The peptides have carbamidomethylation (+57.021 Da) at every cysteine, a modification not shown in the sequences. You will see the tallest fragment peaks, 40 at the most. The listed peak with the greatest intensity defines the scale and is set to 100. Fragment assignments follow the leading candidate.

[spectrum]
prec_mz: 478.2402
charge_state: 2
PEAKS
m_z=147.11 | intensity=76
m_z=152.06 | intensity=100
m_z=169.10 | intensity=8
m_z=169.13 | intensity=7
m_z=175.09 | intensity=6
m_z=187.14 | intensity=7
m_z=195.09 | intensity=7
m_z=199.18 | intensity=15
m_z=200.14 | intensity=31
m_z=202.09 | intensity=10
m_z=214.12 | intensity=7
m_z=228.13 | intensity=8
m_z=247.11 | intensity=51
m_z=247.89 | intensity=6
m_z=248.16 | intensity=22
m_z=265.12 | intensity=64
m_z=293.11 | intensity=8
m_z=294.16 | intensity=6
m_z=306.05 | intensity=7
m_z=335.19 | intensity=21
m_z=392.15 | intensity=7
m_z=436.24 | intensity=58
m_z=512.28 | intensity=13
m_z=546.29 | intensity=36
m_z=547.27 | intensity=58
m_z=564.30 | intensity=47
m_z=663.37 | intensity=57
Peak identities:
  147.11 y1
  248.16 y2
  335.19 y3
  436.24 y4
  564.30 y5
  663.37 y6
  293.11 b2
  546.29 y5-H2O
  547.27 y5-NH3
  265.12 a2
  200.14 internal VQ-CO
  228.13 internal VQ
Call: EYVQTSTK, near certain, 99%
PTMs: none; Chemical formula: C41H66N10O16; Theoretical neutral mass: 954.4658 Da; Share of listed intensity explained: 65%; Bond coverage: 6 of 7; Protein: Putative H/ACA ribonucleoprotein complex subunit 4 (dkc-1, O17919); Location: 403-410; Precursor neutral mass: 954.466 Da; Order not shown by the fragments: E1-Y2

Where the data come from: The origin of the sample is Caenorhabditis elegans. The sample: material: whole worm lysate, RNA bait pulldown; time: gravid adult; medium: NGM plates with E. coli HB101. Proteolytic enzyme: trypsin. Acquisition instrument: Q Exactive. Note that fragments of known charge are reported as if singly charged.